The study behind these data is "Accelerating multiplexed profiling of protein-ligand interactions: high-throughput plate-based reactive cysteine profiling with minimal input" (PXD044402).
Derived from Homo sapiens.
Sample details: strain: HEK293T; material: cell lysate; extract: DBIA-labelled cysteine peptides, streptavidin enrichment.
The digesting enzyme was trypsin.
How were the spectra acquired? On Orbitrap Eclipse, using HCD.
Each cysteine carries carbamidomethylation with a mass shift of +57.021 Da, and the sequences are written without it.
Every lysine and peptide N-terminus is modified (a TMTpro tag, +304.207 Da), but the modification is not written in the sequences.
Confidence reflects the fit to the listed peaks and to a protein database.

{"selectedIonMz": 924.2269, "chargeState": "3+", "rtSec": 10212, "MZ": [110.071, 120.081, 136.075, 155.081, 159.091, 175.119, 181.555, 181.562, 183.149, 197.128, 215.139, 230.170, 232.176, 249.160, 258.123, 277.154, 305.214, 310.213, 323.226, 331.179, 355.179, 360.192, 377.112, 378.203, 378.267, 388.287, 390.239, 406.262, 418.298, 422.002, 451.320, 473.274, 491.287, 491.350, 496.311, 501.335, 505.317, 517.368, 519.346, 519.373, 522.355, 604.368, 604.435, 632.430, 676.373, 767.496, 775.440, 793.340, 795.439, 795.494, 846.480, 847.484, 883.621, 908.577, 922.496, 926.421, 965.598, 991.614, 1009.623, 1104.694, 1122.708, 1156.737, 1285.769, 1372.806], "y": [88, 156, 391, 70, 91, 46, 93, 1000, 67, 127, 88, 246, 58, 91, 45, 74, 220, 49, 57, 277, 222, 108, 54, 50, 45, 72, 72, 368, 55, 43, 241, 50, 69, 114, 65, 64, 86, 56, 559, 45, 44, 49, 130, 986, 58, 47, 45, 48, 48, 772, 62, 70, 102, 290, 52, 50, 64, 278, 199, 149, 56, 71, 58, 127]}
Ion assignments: {"b3": 632.430, "b4": 795.494, "b2": 519.346, "immonium Y": 136.075, "b1": 406.262, "b5": 908.577, "b6-18": 991.614, "y1": 451.320, "cleaved tag": 305.214, "b6": 1009.623, "b7-18": 1104.694, "a3": 604.435, "y6": 1372.806, "int. IT-18": 197.128, "a2": 491.350, "int. YIT-18": 360.192, "y2": 883.621, "int. IY-28": 249.160, "int. IT": 215.139, "int. IY": 277.154, "int. LIY": 390.239, "y4": 1156.737, "int. IYIT": 491.287, "b2-18": 501.335, "b8": 1285.769, "b7": 1122.708, "int. SEC": 377.112, "int. YIT": 378.203, "a4": 767.496, "a1": 378.267}
What it could be:
#1 TLIYITLYISECLKK, probability 0.99
Formula: C111[13C]21H219N21[15N]6O33S
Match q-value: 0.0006
From protein: Actin-related protein 2/3 complex subunit 3 (ARPC3, O15145)
Species: Homo sapiens
Order taken from the database: S10-E11, C12-L13